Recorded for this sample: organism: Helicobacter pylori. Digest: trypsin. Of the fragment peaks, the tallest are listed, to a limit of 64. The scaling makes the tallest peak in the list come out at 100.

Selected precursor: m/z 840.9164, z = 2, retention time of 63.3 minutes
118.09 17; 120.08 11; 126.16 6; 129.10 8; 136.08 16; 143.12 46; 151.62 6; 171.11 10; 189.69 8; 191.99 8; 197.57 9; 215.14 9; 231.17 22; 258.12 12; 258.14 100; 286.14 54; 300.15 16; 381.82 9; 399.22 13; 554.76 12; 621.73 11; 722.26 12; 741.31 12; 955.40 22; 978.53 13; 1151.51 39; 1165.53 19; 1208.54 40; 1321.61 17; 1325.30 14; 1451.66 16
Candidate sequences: {"[+57.0215]-DILGSDHC[+57.0215]PVGLELV": 0.70}
Precursor neutral mass: 1679.818 Da
Peak annotations:
258.14	a2
286.14	b2
143.12	LG-CO internal
1208.54	b11
1151.51	b10
955.40	b8
231.17	y2
1321.61	b12
118.09	y1
300.15	GLE internal
399.22	b3
171.11	LG internal